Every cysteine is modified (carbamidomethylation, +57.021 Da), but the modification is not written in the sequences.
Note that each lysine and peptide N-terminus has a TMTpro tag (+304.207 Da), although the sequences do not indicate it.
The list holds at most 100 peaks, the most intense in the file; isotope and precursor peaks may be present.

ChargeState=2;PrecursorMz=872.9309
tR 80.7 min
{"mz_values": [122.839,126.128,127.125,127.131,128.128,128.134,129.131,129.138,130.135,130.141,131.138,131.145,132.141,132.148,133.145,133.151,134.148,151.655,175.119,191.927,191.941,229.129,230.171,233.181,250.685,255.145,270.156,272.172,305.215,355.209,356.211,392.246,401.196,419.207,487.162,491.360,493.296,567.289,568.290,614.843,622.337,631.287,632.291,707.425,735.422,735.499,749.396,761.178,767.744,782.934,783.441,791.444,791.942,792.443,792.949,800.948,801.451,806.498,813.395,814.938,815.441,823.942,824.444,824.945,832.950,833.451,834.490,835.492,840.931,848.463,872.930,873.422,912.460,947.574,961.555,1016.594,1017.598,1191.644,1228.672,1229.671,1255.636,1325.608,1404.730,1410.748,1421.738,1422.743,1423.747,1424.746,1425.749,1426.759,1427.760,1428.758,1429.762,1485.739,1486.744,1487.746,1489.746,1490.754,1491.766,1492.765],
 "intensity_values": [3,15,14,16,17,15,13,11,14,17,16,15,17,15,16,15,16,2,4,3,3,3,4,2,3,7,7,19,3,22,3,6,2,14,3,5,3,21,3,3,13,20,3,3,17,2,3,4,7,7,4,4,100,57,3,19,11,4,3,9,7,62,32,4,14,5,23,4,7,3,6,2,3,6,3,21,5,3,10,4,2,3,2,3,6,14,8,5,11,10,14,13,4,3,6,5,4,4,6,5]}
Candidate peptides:
  STELVLS[Phospho]PDM[Oxidation]PR (0.99)
Modified residues: phosphorylation on S7 and oxidation on M10
Calculated mass: 1743.8439 Da
Precursor mass error: +1.9 ppm
Matched intensity: 58%
Cleavages seen: 10 of 11
Protein: RB1-inducible coiled-coil protein 1 (Rb1cc1, Q9ESK9)
Neutral mass: 1743.847 Da
Order not fixed by the main ion series: P8-D9
Assigned peaks: 126.128 reporter ion, 127.125 reporter ion, 127.131 reporter ion, 128.128 reporter ion, 128.134 reporter ion, 129.131 reporter ion, 129.138 reporter ion, 130.135 reporter ion, 130.141 reporter ion, 131.138 reporter ion, 131.145 reporter ion, 132.141 reporter ion, 132.148 reporter ion, 133.145 reporter ion, 133.151 reporter ion, 134.148 reporter ion, 175.119 y1, 255.145 y2-NH3, 272.172 y2, 305.215 whole tag, 355.209 y3-CH4SO, 356.211 y3-CH4SO isotope, 392.246 b1, 401.196 y3-H2O, 419.207 y3, 493.296 b2, 567.289 y5-CH4SO, 568.290 y5-CH4SO isotope, 622.337 b3, 631.287 y5, 632.291 y5 isotope, 707.425 a4, 735.422 b4, 806.498 a5, 813.395 y7-H3PO4, 823.942 p-H3PO4^2+, 824.444 p-H3PO4^2+ isotope, 824.945 p-H3PO4^2+ 2nd isotope, 834.490 b5, 835.492 b5 isotope, 840.931 p-CH4SO^2+, 872.930 p^2+, 912.460 y8-H3PO4, 947.574 b6, 1016.594 b7-H3PO4, 1017.598 b7-H3PO4 isotope, 1228.672 b9-H3PO4, 1229.671 b9-H3PO4 isotope, 1255.636 y11-H3PO4

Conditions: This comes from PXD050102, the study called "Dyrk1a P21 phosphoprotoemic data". Species sampled: Mus musculus. Digest: trypsin. Note that the data were acquired on Orbitrap Fusion with HCD fragmentation.